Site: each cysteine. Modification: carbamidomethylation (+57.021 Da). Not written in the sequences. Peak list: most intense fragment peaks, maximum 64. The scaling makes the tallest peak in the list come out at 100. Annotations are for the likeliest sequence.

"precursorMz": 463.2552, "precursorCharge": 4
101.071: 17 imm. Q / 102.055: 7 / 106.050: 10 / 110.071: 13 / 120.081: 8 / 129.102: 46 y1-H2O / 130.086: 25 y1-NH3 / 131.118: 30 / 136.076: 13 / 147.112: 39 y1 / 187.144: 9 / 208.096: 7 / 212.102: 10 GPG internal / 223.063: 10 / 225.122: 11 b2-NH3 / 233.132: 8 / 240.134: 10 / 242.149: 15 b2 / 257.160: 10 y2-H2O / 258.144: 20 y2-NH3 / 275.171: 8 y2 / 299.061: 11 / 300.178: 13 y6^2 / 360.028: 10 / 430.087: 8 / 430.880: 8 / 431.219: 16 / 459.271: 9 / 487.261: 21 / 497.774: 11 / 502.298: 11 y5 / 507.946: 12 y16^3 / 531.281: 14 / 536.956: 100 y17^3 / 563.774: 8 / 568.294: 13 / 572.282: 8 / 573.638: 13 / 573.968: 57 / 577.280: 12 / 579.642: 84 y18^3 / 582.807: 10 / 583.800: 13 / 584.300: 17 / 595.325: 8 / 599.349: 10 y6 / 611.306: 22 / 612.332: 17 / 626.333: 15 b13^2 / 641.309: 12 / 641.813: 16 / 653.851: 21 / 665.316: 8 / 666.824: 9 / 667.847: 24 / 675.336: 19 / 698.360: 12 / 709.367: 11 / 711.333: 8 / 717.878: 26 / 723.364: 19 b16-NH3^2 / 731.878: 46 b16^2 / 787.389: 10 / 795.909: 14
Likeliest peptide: LQSPSRARGPGGSPGGLQK
Estimated probability: 0.99
Mods: none; Molecular formula: C77H132N28O25; Precursor mass error: -0.1 ppm; Bonds covered: 8 of 18; Protein's organism: Homo sapiens

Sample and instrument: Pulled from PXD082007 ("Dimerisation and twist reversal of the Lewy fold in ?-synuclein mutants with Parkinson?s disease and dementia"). Species sampled: Homo sapiens. Sample details: material: brain; extract: sarkosyl-insoluble fraction; method: label-free LC-MS/MS, Q Exactive Plus. Proteins were proteolysed with trypsin. Fragmentation by HCD.